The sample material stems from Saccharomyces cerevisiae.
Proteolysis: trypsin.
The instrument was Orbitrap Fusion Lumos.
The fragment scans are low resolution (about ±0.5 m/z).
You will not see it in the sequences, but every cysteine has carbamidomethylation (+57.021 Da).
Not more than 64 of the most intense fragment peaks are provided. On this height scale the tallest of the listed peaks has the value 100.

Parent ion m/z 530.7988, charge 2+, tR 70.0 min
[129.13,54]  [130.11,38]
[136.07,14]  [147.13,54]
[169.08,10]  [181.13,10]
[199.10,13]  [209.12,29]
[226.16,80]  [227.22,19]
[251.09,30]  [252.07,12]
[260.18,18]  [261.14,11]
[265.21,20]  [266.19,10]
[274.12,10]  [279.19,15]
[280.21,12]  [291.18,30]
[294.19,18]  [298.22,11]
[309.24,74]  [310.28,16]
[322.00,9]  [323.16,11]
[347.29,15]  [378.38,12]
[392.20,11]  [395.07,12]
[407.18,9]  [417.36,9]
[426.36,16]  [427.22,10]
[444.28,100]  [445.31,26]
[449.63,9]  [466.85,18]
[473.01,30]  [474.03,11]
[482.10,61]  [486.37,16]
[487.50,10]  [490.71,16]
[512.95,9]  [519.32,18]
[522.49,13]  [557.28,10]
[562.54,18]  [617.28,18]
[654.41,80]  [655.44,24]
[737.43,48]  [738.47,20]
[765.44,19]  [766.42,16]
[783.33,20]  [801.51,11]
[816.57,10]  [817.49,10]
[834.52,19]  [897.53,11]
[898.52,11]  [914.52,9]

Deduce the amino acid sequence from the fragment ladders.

Precursor at m/z 530.7988 and 2+, hence neutral mass 1059.583 Da.

y ladder as read from the C-terminus, with water plus a proton (19.018) as the base:
y1 147.13: +128.11 = K/Q
y2 260.18: +113.05 = L/I
y3 347.29: +87.11 = S
y4 444.28: +96.99 = P
y5 557.28: +113.00 = L/I
y6 654.41: +97.13 = P
Step from the last y ion to MH+: 406.18 = a gap, left open

In the b series, reading runs from the N-terminus and begins at a proton (1.007):
b2 226.16: +225.15 = a gap, perhaps K/Q + P
b? 407.18: +181.02 = a gap, left open
b? 617.28: +210.10 = a gap, perhaps L/I + P
b? 801.51: +184.23 = a gap, perhaps A + L/I, or P + S
b? 914.52: +113.01 = L/I
What is left from the last b ion to MH+ less water: 128.06 = K/Q

What the steps support is [225.15 Da][181.02 Da]PLPSL(K/Q); they leave the rest open. Leu and Ile weigh the same, so both are written L.

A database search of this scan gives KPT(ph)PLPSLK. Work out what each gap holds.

- KP: calculated 225.148, observed 225.15
- T(ph): calculated 181.014, observed 181.02
The whole peptide comes to 1059.573 Da, against 1059.583 measured.

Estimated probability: 99%
Annotation: 129.13: y1-H2O | 147.13: y1 | 209.12: b2-NH3 | 226.16: b2 | 260.18: y2 | 279.19: y5²⁺ | 309.24: b3-H3PO4 or b5²⁺ | 347.29: y3 | 407.18: b3 | 444.28: y4 | 445.31: y4 M+1 | 466.85: y8²⁺ | 482.10: precursor-H3PO4²⁺ | 519.32: b5-H3PO4 | 557.28: y5 | 617.28: b5 | 654.41: y6 | 655.44: y6 M+1 | 737.43: y7-H3PO4 | 738.47: y7-H3PO4 M+1 | 783.33: b7-H2O | 801.51: b7 | 816.57: b8-H3PO4 | 834.52: y8-H3PO4 | 914.52: b8